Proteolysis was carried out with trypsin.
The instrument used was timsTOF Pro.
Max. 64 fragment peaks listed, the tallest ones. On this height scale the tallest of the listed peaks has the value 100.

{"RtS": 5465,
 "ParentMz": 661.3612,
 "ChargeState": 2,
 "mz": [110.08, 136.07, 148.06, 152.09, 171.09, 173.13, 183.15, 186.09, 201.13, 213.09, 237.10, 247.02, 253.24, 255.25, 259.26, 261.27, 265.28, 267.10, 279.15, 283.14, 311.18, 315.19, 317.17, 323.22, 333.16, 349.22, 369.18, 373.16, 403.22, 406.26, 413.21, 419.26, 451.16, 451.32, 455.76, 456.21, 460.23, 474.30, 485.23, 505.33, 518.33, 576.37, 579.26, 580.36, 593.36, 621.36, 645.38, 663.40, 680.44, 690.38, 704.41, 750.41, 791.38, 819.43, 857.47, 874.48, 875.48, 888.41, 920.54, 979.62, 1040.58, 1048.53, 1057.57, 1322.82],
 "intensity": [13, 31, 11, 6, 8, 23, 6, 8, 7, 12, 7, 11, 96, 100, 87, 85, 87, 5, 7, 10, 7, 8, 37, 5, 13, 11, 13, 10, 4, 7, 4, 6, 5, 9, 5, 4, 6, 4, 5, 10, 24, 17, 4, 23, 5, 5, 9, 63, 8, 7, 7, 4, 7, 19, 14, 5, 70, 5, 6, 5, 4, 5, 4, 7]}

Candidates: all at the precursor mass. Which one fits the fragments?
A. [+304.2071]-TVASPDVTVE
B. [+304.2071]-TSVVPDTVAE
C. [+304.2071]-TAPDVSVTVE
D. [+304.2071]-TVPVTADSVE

Choice A, [+304.2071]-TVASPDVTVE.

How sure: 0.99
Peaks accounted for:
ion	m/z
y1	148.06
b1	406.26
b2	505.33
b3	576.37
b4	663.40
b6-H2O	857.47
b6	875.48